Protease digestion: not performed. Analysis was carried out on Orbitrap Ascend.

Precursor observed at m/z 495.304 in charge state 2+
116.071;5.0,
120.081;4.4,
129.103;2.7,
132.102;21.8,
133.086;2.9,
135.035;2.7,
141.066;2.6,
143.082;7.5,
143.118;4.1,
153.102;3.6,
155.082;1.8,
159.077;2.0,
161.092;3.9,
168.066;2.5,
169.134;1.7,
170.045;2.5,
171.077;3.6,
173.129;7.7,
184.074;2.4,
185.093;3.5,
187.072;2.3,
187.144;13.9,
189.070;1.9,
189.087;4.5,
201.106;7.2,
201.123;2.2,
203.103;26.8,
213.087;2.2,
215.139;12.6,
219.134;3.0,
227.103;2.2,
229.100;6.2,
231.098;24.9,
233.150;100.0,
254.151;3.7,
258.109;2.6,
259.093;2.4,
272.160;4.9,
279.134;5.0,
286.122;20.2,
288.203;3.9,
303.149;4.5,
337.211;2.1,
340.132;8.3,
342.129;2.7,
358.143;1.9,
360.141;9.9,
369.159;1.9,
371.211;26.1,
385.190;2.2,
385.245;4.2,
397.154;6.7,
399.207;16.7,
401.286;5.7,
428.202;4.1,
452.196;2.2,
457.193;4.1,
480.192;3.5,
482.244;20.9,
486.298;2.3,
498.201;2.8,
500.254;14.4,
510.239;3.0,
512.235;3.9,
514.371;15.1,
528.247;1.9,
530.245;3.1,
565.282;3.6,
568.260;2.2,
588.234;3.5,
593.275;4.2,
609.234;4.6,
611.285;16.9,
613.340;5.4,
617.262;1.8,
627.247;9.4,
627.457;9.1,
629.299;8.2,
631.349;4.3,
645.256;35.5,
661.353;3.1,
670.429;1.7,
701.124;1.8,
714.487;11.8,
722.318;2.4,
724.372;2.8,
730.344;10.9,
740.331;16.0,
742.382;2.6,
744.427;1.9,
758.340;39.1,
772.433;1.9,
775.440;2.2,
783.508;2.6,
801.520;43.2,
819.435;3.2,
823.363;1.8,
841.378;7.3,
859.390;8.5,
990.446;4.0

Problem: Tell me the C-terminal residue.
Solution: Residue: leucine or isoleucine (L/I).

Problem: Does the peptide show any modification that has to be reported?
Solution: No, none.

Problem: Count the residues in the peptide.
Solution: It contains 9 residues.

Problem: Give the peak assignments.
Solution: y7 = 801.520, y1 = 132.102, y4 = 514.371, y6 = 714.487, y5 = 627.457, y3 = 401.286, b2 = 189.087, y2 = 288.203, a2 = 161.092, b2-H2O = 171.077, b3-H2O = 258.109, y7-H2O = 783.508, precursor-H2O++ = 486.298

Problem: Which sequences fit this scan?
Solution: STSSLLLRI
Match confidence: confident, 99%
Further peaks fit a co-eluting peptide: TEEPMGITL (2+), giving b2 = 231.098, y2 = 233.150, b3 = 360.141, b4 = 457.193, b5 = 588.234, y6 = 631.349, b6 = 645.256, b7 = 758.340, b8 = 859.390